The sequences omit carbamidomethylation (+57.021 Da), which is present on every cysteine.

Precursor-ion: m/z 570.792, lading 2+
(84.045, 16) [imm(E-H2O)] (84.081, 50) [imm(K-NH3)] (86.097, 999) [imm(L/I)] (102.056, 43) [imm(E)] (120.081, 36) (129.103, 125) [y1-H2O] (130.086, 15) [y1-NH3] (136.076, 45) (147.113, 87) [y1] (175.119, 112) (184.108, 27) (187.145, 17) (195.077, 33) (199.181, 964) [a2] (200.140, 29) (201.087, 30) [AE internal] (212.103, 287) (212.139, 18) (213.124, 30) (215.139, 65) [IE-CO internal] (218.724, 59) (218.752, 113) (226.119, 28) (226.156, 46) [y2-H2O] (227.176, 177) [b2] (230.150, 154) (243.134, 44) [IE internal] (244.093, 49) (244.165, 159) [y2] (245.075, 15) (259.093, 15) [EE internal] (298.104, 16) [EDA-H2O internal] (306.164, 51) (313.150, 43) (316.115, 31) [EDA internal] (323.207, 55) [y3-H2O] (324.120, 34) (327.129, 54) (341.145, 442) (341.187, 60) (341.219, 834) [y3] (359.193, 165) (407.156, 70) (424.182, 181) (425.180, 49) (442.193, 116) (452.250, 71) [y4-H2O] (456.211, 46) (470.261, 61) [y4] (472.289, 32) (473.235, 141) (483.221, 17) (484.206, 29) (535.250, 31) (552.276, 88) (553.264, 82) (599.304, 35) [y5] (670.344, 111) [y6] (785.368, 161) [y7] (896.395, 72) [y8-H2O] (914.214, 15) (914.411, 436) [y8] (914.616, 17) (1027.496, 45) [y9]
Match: LIEDAEEPPK
Probability correct: 0.99
PTMs: none; Molecular formula: C50H81N11O19; Share of listed intensity explained: 63%; Bonds covered: 9 of 9; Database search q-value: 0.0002; Source protein: Large ribosomal subunit protein mL45 (mRpL45, Q9VCX3); Position in protein: 313-322; Species: Drosophila melanogaster; Neutral mass: 1139.569 Da; Order not shown by the fragments: none

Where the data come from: Source species: Drosophila melanogaster. The sample: material: flight muscle. enzyme=trypsin. Measured on Q Exactive HF (HCD).